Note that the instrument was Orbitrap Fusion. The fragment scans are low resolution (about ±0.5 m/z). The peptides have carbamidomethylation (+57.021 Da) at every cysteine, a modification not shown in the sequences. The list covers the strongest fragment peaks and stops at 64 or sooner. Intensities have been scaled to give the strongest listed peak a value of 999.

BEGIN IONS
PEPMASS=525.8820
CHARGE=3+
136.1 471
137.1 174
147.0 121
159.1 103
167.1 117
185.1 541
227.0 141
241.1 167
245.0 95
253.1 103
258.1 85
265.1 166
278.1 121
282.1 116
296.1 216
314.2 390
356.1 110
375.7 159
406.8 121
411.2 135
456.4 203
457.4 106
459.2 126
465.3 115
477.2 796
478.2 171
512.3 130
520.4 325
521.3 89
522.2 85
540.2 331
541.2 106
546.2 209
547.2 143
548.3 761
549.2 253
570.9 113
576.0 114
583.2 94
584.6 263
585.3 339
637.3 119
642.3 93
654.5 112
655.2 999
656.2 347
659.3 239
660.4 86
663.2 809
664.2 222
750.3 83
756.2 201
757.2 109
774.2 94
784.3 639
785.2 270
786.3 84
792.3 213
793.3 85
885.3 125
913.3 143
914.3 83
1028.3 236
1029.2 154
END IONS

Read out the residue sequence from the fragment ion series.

A precursor at m/z 525.8820 with charge 3+ means a neutral mass of 1574.624 Da.

Beginning at water plus a proton (19.018), read the y ions from the C-terminus:
y ion 185.1: +166.1 = a stretch of undetermined residues
y ion 314.2: +129.1 = E
y ion 477.2: +163.0 = Y
y ion 548.3: +71.1 = A
y ion 663.2: +114.9 = D
y ion 792.3: +129.1 = E
Delta mass, final y ion to intact peptide (MH+): 783.3 = a stretch of undetermined residues

From the N-terminus, the b series, with one proton (1.007) as its origin:
b ion 282.1: +281.1 = a stretch of undetermined residues
b ion 411.2: +129.1 = E
b ion 540.2: +129.0 = E
b ion 655.2: +115.0 = D
b ion 784.3: +129.1 = E
b ion 913.3: +129.0 = E
b ion 1028.3: +115.0 = D

Sequence with mass gaps: (281.1 Da)EEDEEDAYE(166.1 Da).

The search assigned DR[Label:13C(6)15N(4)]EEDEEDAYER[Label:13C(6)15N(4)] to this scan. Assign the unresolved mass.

281.1 = DR[Label:13C(6)15N(4)] (calculated 281.136)
166.1 = R[Label:13C(6)15N(4)] (calculated 166.109)
The whole peptide comes to 1574.624 Da, against 1574.624 measured.

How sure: 99%
Matched peaks: 136.1: immonium Y; 167.1: y1-H2O; 185.1: y1; 265.1: b2-NH3; 282.1: b2; 296.1: y2-H2O; 314.2: y2; 411.2: b3; 459.2: y3-H2O; 477.2: y3; 478.2: y3 13C; 540.2: b4; 541.2: b4 13C; 548.3: y4; 549.2: y4 13C; 583.2: y9²⁺; 655.2: b5; 656.2: b5 13C; 663.2: y5; 664.2: y5 13C; 784.3: b6; 785.2: b6 13C; 792.3: y6; 793.3: y6 13C; 913.3: b7; 914.3: b7 13C; 1028.3: b8; 1029.2: b8 13C